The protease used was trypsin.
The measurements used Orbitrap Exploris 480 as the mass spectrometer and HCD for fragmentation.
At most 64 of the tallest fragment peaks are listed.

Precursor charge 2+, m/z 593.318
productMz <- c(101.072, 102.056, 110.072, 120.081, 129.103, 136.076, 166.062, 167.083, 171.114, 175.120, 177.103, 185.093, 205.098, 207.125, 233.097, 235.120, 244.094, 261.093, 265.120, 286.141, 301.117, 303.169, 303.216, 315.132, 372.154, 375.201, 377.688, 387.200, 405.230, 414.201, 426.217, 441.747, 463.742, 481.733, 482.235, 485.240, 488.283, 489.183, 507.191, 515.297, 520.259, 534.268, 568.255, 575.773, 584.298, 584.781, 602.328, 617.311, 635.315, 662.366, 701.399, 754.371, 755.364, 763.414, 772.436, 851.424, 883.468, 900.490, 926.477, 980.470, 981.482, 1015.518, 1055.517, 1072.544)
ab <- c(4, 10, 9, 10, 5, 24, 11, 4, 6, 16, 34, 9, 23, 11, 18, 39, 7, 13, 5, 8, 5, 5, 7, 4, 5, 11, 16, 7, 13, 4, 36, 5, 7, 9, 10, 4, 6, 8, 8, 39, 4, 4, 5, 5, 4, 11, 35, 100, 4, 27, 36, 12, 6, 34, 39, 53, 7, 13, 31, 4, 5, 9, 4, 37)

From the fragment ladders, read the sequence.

Precursor neutral mass is 1184.621 Da (m/z 593.318, charge state 2+).

y series from the C-terminal end, starting value H2O + H+ (19.018):
y1 175.120: +156.102 = R
y3 375.201: +200.081 = perhaps A + E, or C + P (order unknown)
y4 488.283: +113.082 = L/I
y5 602.328: +114.045 = N
y6 701.399: +99.071 = V
y7 772.436: +71.037 = A
y8 900.490: +128.054 = Q
y9 1015.518: +115.028 = D
y10 1072.544: +57.026 = G
The whole peptide (MH+) lies 113.08 above the last y ion, matching L/I

From the N-terminus, the b series, with one proton (1.007) as its origin:
b2 171.114: +170.107 = perhaps A + V, or G + L/I (order unknown)
b3 286.141: +115.027 = D
b4 414.201: +128.060 = Q
b5 485.240: +71.039 = A

That gives LGDQAVNL[gap 200.081]R; these steps do not settle the rest. Any L could be I.

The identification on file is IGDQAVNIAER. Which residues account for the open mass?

AE weighs 200.080, for the gap of 200.081.
Whole peptide: calculated 1184.615 Da, measured 1184.621.

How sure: 99%
Peak identities: 101.072 is imm Q; 102.056 is imm E; 171.114 is b2; 175.120 is y1; 286.141 is b3; 301.117 is internal GDQ; 315.132 is internal DQA; 372.154 is internal GDQA; 375.201 is y3; 414.201 is b4; 441.747 is y8-H2O²⁺; 485.240 is b5; 488.283 is y4; 602.328 is y5; 701.399 is y6; 772.436 is y7; 883.468 is y8-NH3; 900.490 is y8; 1015.518 is y9; 1055.517 is y10-NH3; 1072.544 is y10
Likely co-fragmented peptide: EMYTFPDRK (2+, m/z 593.79): 261.093 is b2; 303.216 is y2; 515.297 is y4; 662.366 is y5; 763.414 is y6; 926.477 is y7